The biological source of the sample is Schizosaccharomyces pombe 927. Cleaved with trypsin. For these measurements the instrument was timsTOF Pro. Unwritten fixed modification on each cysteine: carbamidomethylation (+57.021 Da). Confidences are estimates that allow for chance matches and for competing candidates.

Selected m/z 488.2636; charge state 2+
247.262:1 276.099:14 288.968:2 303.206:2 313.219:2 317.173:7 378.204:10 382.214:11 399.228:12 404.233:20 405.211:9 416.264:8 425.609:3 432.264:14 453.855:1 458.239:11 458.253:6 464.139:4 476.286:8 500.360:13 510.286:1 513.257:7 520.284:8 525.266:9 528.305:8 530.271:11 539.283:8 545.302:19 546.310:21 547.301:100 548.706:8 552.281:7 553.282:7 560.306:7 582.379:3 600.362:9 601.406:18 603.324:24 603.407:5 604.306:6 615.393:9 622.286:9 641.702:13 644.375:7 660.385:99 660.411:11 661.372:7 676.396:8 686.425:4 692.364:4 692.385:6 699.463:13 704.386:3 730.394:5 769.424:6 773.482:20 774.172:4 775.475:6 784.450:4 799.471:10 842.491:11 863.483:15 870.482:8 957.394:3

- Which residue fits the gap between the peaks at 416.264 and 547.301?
  Subtraction gives 131.037, which matches the residue mass of methionine (M) (131.040).

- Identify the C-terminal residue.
  Arginine, symbol R.

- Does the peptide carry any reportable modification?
  The answer is no.

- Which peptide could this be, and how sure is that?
  DSLIMQLR
Confidence: 90%

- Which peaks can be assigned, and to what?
  - y(3), 416.264
- y(4), 547.301
- y(5), 660.385
- y(6), 773.482
- y(3)-NH3, 399.228
- y(4)-NH3, 530.271
- y(7)-H2O, 842.491